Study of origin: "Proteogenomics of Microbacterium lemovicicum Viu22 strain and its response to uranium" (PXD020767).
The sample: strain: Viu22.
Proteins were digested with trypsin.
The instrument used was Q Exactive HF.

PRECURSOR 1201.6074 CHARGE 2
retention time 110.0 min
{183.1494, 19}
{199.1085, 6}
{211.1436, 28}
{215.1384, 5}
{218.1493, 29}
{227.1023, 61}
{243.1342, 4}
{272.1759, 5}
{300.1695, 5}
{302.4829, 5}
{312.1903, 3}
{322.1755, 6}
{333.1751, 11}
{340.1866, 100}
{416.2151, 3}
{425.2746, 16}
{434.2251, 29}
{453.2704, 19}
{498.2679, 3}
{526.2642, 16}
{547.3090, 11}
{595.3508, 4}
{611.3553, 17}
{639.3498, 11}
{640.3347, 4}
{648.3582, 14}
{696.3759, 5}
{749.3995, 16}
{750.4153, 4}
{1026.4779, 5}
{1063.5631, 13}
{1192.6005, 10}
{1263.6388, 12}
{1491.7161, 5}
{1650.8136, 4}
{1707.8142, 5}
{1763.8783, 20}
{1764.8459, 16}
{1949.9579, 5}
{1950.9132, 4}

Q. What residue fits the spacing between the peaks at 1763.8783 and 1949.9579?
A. Observed difference: 186.0796. Matching residue: tryptophan (W). Residue mass: 186.0793.

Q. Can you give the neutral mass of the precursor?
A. Subtract 1.00728 from the m/z and multiply the result by 2: 2401.200 Da.

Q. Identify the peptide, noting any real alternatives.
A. {"LPELWGGSADLAESNLTTITDAK": "near certain, 99%"}

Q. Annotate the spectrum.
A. 183.1494 a2, 199.1085 internal PE-CO, 211.1436 b2, 215.1384 internal LT, 218.1493 y2, 227.1023 internal PE, 243.1342 internal EL, 272.1759 internal LW-CO, 300.1695 internal LW, 312.1903 a3, 322.1755 b3-H2O, 333.1751 y3, 340.1866 b3, 416.2151 y4-H2O, 425.2746 a4, 434.2251 y4, 453.2704 b4, 526.2642 internal PELW, 547.3090 y5, 611.3553 a5, 639.3498 b5, 648.3582 y6, 696.3759 b6, 749.3995 y7, 1026.4779 b10, 1063.5631 y10, 1192.6005 y11, 1263.6388 y12, 1763.8783 y18, 1949.9579 y19

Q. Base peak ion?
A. mz=340.1866; ion=b3; description=the first 3 residues (LPE), charge 1+

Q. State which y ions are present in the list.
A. y2, y3, y4, y5, y6, y7, y10, y11, y12, y18 and y19.

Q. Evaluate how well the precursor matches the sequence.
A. Against the calculated m/z of 1201.6079, the error is -0.4 ppm.

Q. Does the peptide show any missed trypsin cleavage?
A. None were missed.